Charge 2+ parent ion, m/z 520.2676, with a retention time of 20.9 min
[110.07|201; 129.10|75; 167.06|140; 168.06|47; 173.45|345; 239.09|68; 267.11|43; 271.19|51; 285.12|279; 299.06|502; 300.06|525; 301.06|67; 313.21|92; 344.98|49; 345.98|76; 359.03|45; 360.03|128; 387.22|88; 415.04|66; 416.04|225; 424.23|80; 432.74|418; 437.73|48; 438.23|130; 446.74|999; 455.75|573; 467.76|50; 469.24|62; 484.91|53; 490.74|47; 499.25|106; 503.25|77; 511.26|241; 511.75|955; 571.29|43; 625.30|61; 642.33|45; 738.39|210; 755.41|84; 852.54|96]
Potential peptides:
1. RREEALHE (prob. 98%)
Mods: none | Elemental formula: C42H70N16O15 | Monoisotopic mass: 1038.5207 Da | Mass error: -0.0 ppm | Explained intensity: 46% | Protein match: Transketolase (WMQ36_01990, A0ABV1D3S5) | Position in protein: 270-277 | Species: Enterocloster hominis | Neutral mass: 1038.521 Da | Order not shown by the fragments: none
Peak assignments:
446.74  b7^2
511.75  precursor-NH3^2
285.12  y2
511.26  precursor-H2O^2
738.39  b6-NH3
110.07  imm. H
438.23  b7-NH3^2
313.21  b2
755.41  b6
469.24  y4
625.30  b5-NH3
437.73  b7-H2O^2
642.33  b5
267.11  y2-H2O

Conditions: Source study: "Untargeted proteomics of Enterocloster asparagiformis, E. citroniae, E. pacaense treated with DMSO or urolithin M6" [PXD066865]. Experimental condition: material: cell lysate; treatment: vehicle (DMSO); time: 4 h. The protein sample was treated with trypsin for digestion. Run on Orbitrap Fusion.